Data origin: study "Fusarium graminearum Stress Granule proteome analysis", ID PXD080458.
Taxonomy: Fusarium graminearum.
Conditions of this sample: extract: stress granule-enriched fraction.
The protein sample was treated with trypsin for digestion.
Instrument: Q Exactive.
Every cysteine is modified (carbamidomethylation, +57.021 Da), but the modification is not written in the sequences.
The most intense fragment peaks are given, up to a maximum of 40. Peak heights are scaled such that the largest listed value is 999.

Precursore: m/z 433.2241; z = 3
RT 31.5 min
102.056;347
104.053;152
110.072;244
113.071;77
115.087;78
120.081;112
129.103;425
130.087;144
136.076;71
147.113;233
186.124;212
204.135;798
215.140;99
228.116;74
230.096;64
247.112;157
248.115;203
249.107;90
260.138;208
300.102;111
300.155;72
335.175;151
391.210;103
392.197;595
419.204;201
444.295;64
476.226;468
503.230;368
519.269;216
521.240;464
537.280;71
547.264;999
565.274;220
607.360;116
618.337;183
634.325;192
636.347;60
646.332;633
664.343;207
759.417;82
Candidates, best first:
1. EGIHGAVLEGMGK 99%
Mods: none
Chemical formula: C55H92N16O18S
Share of listed intensity explained: 78%
Bond coverage: 8 of 12
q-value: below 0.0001
Protein match: 3'(2'),5'-bisphosphate nucleotidase (FUG_LOCUS425975, A0A2H3HLV9)
Position in protein: 332-344
Identified fragments: 147.113 -> y(1); 204.135 -> y(2); 335.175 -> y(3); 392.197 -> y(4); 521.240 -> y(5); 634.325 -> y(6); 300.155 -> b(3); 565.274 -> b(6); 664.343 -> b(7); 129.103 -> y(1)-H2O; 130.087 -> y(1)-NH3; 186.124 -> y(2)-H2O; 503.230 -> y(5)-H2O; 419.204 -> b(4)-H2O; 476.226 -> b(5)-H2O; 547.264 -> b(6)-H2O; 646.332 -> b(7)-H2O; 759.417 -> b(8)-H2O; 102.056 -> a(1); 537.280 -> a(6); 636.347 -> a(7); 104.053 -> M immonium; 110.072 -> H immonium